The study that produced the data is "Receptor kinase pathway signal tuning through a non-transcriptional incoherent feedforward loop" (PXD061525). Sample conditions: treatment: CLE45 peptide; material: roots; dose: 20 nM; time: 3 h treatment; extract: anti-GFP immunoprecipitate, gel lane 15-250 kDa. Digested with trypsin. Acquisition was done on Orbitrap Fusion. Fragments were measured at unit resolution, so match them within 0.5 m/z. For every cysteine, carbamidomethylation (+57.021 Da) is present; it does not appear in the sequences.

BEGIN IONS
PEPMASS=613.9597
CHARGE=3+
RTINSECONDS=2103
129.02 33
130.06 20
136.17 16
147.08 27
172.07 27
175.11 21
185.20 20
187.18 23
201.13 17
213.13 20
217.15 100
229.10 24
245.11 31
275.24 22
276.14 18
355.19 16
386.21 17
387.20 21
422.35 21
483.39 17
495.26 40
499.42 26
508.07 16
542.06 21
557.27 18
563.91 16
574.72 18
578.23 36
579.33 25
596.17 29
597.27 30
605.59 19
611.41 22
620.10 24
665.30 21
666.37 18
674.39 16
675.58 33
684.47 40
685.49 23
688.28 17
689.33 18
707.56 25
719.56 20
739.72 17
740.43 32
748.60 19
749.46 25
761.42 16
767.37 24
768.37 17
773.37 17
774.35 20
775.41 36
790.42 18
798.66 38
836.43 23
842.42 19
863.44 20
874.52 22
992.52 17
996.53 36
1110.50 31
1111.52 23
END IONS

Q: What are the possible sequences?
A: MLVEEQNCEEGVFKK
Chance of being right: 99%

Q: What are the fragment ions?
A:
129.02  y1-H2O
147.08  y1
217.15  a2
245.11  b2
275.24  y2
422.35  y3
578.23  y5
620.10  y10++
684.47  y11++
689.33  y6-H2O
774.35  b13-H2O++
798.66  y13++
836.43  y7
996.53  y8
1110.50  y9
1111.52  y9 isotope

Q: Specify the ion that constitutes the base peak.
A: mz=217.15; ion=a2; description=the first 2 residues (ML), charge 1+, minus CO

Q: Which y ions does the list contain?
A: y1, y2, y3, y5, y7, y8, y9, y10, y11 and y13.